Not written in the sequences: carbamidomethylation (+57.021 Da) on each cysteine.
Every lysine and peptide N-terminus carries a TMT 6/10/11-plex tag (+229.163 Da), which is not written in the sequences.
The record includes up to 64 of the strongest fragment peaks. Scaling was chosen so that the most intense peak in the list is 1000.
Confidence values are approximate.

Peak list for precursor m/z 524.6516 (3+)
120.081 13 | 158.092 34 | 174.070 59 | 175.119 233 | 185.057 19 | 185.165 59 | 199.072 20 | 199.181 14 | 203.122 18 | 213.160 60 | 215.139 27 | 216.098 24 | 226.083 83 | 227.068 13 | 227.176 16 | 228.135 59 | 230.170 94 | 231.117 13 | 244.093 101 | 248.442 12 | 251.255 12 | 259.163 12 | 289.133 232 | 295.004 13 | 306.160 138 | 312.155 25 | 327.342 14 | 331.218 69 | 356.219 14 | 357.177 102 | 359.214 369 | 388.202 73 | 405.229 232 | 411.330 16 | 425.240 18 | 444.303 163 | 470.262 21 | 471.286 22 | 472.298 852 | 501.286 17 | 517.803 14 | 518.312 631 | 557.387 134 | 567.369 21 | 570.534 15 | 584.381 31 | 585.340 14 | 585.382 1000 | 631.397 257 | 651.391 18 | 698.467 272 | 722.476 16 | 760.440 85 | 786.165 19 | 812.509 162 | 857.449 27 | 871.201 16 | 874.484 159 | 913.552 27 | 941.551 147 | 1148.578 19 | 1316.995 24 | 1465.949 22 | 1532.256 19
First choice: ELIINEILVMR (0.99)
PTMs: only the fixed ones; Elemental formula: C68[13C]4H127N16[15N]O19S; Precursor error: +0.7 ppm; Share of listed intensity explained: 92%; Backbone bonds with an ion: 10 of 10; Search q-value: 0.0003; Observed mass: 1570.933 Da
Ions assigned: y1-NH3 158.092, y1 175.119, LV-CO internal 185.165, LI-CO internal 199.181, VM-CO internal 203.122, LV internal 213.160, NE-CO internal 216.098, NE-H2O internal 226.083, LI internal 227.176, IN internal 228.135, cleaved tag 230.170, VM internal 231.117, NE internal 244.093, y2-NH3 289.133, y2 306.160, a1 331.218, EIL internal 356.219, INE internal 357.177, b1 359.214, y3-NH3 388.202, y3 405.229, a2 444.303, IINE internal 470.262, b2 472.298, y4-NH3 501.286, y4 518.312, a3 557.387, b3-H2O 567.369, b3 585.382, y5 631.397, b4 698.467, y6 760.440, b5 812.509, y7-NH3 857.449, y7 874.484, a6 913.552, b6 941.551

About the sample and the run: The analysed material came from Homo sapiens. Sample conditions: material: lung tissue; clinical group: never-smoker lung adenocarcinoma without EGFR or ALK alteration; extract: tryptic peptides, high-pH reversed-phase fraction, global proteome; fraction: 14. The proteins underwent trypsin digestion. Run on Q Exactive, fragmented with HCD.